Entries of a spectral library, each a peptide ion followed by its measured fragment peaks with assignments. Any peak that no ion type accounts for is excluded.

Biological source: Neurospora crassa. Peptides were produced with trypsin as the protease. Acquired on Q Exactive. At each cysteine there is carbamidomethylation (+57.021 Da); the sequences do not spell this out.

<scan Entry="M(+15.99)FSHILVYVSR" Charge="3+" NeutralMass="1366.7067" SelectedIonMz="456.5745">
<MZ>110.072 112.088 120.081 136.076 158.093 175.119 225.099 231.114 235.145 245.125 251.103 251.150 262.152 263.139 267.117 338.181 361.221 491.209 519.201 524.284 568.291 604.289 623.352 632.287 736.439 849.512</MZ>
<RelativeIntensity>58 10 100 84 22 62 15 9 25 22 23 12 23 17 9 7 30 7 20 71 9 9 47 11 24 7</RelativeIntensity>
<annotation>"imm. H" "imm. R-NH3" "imm. F" "imm. Y" "y1-NH3" "y1" "int SH" "b2-CH4SO" "int VY-CO" "y2-NH3" "b4-H2O++" "int HI" "y2" "int VY" "a2" "int SHI" "y3" "a4" "b4" "y4" "b5-CH4SO" "a5" "y5" "b5" "y6" "y7"</annotation>
</scan>
Posterior probability: 99%

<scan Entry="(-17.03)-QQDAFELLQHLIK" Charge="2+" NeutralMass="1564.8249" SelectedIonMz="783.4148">
<MZ>101.071 110.072 120.081 129.103 130.087 147.113 212.103 223.155 240.098 242.150 249.124 251.151 260.197 277.118 338.099 355.125 364.234 373.282 379.209 398.165 426.161 492.293 510.343 573.232 638.399 702.272 751.485 864.571 993.612 1194.696</MZ>
<RelativeIntensity>8 26 54 26 14 17 9 6 30 8 7 17 9 16 9 100 6 5 13 14 44 10 13 11 7 7 12 11 11 12</RelativeIntensity>
<annotation>"imm. Q" "imm. H" "imm. F" "y1-H2O" "y1-NH3" "y1" "a2" "int HL-CO" "b2" "int LQ" "int FE-CO" "int HL" "y2" "int FE" "b3-NH3" "b3" "int HLI" "y3" "int LQH" "a4" "b4" "int LLQH" "y4" "b5" "y5" "b6" "y6" "y7" "y8" "y10-NH3"</annotation>
</scan>
Posterior probability: 90%

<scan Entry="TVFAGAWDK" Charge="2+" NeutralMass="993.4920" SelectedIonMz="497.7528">
<MZ>120.081 129.103 130.087 147.113 159.092 173.129 191.118 201.124 219.114 219.150 244.130 247.144 262.140 276.134 302.115 347.171 448.220 519.258 576.279 647.317 794.384</MZ>
<RelativeIntensity>56 32 12 19 27 100 7 19 5 6 3 4 18 10 7 6 12 4 14 12 16</RelativeIntensity>
<annotation>"imm. F" "y1-H2O" "y1-NH3" "y1" "imm. W" "a2" "int FA-CO" "b2" "int FA" "int VF-CO" "y2-H2O" "int VF" "y2" "int FAG" "int WD" "int FAGA" "y3" "y4" "y5" "y6" "y7"</annotation>
</scan>
Posterior probability: 99%

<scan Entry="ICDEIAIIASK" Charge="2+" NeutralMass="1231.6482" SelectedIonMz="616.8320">
<MZ>129.103 130.087 133.043 147.113 234.145 246.127 274.123 298.213 305.183 358.160 389.150 405.109 418.266 429.198 518.190 531.350 602.389 702.304 715.468 844.511 959.547</MZ>
<RelativeIntensity>100 42 33 90 57 27 32 33 83 60 10 65 74 100 32 27 48 19 17 12 37</RelativeIntensity>
<annotation>"y1-H2O" "y1-NH3" "imm. C(cam)" "y1" "y2" "a2" "b2" "int IAI" "y3" "int DEI" "b3" "int CDE" "y4" "int DEIA" "b4" "y5" "y6" "b6" "y7" "y8" "y9"</annotation>
</scan>
Posterior probability: 99%

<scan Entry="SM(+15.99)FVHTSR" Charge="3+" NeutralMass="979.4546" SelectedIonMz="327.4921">
<MZ>110.072 112.088 120.081 157.109 158.093 171.077 175.120 235.075 237.135 239.115 241.628 245.126 250.633 262.151 291.160 300.166 318.146 345.189 363.199 482.247 500.258 599.322</MZ>
<RelativeIntensity>100 5 55 4 11 18 38 6 11 5 43 3 33 26 12 6 5 5 57 19 57 18</RelativeIntensity>
<annotation>"imm. H" "imm. R-NH3" "imm. F" "y1-H2O" "y1-NH3" "b2-CH4SO" "y1" "b2" "int VH" "int HT" "y4-H2O++" "y2-NH3" "y4++" "y2" "y5-H2O++" "y5++" "b3-CH4SO" "y3-H2O" "y3" "y4-H2O" "y4" "y5"</annotation>
</scan>
Posterior probability: 99%

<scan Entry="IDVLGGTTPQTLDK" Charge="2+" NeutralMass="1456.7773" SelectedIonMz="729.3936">
<MZ>101.072 129.103 130.087 147.113 201.124 229.119 262.140 309.156 327.167 328.188 440.252 476.272 555.276 701.385 802.435 960.497 999.512 1017.524 1130.615</MZ>
<RelativeIntensity>13 100 35 62 26 93 10 10 17 55 11 26 22 79 15 14 12 59 15</RelativeIntensity>
<annotation>"imm. Q" "y1-H2O" "y1-NH3" "y1" "a2" "b2" "y2" "int TPQ-H2O" "int TPQ" "b3" "int PQTL" "y4" "int PQTLD" "y6" "y7" "y9" "y10-H2O" "y10" "y11"</annotation>
</scan>
Posterior probability: 99%